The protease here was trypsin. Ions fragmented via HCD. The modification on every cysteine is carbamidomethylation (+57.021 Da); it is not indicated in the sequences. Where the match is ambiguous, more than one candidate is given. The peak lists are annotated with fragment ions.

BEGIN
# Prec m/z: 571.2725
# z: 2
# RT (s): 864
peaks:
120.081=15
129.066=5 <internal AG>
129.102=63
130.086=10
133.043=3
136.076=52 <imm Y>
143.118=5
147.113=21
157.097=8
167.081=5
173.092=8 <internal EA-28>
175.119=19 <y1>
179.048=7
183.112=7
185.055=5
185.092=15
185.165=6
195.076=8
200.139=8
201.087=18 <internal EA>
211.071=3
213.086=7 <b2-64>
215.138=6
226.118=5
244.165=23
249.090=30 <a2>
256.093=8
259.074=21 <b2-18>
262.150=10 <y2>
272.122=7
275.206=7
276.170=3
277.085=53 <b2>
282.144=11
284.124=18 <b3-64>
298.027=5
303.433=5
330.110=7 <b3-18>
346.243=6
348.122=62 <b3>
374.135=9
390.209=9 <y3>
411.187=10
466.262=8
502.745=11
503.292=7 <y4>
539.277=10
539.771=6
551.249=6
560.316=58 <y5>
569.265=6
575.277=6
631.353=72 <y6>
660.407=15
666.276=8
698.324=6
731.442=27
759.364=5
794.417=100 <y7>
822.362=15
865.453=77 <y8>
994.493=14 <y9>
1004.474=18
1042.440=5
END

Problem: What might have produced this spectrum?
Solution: M[Oxidation]EAYAGLQSR (probable, 90%)